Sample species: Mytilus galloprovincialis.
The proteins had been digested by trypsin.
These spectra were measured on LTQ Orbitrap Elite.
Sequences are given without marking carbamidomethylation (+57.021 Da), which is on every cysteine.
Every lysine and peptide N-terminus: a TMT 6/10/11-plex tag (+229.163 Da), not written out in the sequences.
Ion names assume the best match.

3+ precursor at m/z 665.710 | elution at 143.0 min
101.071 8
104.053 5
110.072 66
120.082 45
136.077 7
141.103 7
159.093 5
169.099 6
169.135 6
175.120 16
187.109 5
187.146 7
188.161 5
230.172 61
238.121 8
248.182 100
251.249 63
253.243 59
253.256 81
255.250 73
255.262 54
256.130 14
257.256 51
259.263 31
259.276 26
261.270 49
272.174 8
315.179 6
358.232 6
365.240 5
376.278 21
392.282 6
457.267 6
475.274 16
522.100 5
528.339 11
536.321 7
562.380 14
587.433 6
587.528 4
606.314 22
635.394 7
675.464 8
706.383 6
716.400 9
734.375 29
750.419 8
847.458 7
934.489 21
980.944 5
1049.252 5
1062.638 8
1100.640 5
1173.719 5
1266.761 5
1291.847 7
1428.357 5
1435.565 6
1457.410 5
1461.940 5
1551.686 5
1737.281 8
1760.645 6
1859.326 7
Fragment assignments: 376.278: y1 +K | 562.380: y3 +SV | 675.464: y4 +L | 475.274: b3 +SGT | 606.314: b4 +M | 734.375: b5 +Q | 847.458: b6 +L | 934.489: b7 +S | 457.267: b3-H2O | 706.383: a5 | 101.071: Imm-Q | 104.053: Imm-M | 230.172: whole tag
ID: SGTMQLSPASMLSVK, 90%
Bond coverage: 8 of 14
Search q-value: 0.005
Organism: Mytilus galloprovincialis
Measured neutral mass: 1994.108 Da